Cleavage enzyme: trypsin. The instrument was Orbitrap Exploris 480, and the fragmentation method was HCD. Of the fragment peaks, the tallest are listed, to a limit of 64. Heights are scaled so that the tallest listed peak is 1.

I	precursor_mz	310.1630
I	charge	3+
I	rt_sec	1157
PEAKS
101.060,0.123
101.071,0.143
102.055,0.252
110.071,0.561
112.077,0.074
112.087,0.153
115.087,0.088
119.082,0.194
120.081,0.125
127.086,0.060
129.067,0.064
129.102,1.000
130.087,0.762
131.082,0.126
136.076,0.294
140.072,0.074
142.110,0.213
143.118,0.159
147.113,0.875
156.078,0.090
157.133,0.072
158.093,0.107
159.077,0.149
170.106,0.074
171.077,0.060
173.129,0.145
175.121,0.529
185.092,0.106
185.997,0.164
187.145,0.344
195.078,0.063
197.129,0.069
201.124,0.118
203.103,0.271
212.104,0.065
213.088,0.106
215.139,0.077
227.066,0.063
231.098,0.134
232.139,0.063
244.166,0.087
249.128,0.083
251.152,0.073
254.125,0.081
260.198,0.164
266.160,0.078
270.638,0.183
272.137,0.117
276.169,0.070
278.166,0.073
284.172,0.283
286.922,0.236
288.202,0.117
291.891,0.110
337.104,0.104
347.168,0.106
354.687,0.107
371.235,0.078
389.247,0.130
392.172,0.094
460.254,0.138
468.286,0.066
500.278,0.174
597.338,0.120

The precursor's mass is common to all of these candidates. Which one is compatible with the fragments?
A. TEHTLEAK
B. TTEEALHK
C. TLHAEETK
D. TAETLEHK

B. A count of matched b and y ions gives 2 for A, 4 for B, 2 for C and 2 for D.

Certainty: 99%
Explained peaks:
mz,ion
147.113,y1
284.172,y2
597.338,y5
203.103,b2
129.102,y1-H2O
130.087,y1-NH3
266.160,y2-H2O
354.687,y6-H2O^2
185.092,b2-H2O
102.055,E immonium
110.071,H immonium